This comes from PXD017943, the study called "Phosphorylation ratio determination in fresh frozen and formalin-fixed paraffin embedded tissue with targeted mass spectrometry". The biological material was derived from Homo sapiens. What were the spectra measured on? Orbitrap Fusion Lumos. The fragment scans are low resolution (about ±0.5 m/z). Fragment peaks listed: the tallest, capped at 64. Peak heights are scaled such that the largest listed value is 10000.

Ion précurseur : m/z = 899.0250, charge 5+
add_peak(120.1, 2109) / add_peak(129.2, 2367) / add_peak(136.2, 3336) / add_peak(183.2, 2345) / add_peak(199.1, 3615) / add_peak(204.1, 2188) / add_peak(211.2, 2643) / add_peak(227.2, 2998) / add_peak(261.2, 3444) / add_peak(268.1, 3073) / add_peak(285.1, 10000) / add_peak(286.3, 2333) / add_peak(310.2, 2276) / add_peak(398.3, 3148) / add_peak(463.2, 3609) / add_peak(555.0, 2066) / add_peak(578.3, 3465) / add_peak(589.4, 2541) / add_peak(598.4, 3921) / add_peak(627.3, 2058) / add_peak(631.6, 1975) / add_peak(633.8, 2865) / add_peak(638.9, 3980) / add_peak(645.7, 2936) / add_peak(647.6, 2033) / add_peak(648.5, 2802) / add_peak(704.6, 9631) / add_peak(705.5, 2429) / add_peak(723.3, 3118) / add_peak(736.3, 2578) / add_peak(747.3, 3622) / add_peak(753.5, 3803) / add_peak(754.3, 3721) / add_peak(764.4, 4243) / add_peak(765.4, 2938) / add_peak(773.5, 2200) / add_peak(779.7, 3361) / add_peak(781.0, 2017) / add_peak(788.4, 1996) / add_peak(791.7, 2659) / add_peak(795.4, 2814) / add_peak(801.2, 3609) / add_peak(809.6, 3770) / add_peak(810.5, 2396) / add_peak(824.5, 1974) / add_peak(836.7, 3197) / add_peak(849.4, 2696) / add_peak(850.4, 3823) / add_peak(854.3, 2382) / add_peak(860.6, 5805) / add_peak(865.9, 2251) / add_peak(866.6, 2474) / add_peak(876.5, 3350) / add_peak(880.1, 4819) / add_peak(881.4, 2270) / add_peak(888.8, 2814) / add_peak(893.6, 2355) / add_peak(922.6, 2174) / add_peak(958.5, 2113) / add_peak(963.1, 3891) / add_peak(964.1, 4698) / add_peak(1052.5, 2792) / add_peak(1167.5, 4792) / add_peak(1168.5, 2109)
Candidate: FHLNDLAC(+57.02)HSVLPLLLTSSHHNALLT(+79.97)PELDC(+57.02)QWDSDNK, 35% or FHLNDLAC(+57.02)HSVLPLLLTS(+79.97)SHHNALLTPELDC(+57.02)QWDSDNK, 20% or FHLNDLAC(+57.02)HSVLPLLLTSS(+79.97)HHNALLTPELDC(+57.02)QWDSDNK, 20% or FHLNDLAC(+57.02)HSVLPLLLT(+79.97)SSHHNALLTPELDC(+57.02)QWDSDNK, 20%
The site of the modification is ambiguous.
Protein match: DmX-like protein 2 (DMXL2, Q8TDJ6)
Taxon: Homo sapiens
Peaks accounted for for the first candidate:
m/z 285.1: b2
m/z 704.6: b12²⁺
m/z 1167.5: y9
m/z 764.4: y6
m/z 598.4: b10²⁺
m/z 809.6: b14²⁺
m/z 463.2: y4
m/z 578.3: y5
m/z 261.2: y2
m/z 836.7: b22³⁺
m/z 398.3: b3
m/z 795.4: y13-H3PO4²⁺
m/z 1052.5: y8
m/z 791.7: y19³⁺
m/z 129.2: y1-H2O
m/z 922.6: b16²⁺
m/z 120.1: imm. F
m/z 1168.5: y9 isotope
m/z 555.0: b9²⁺
m/z 627.3: b5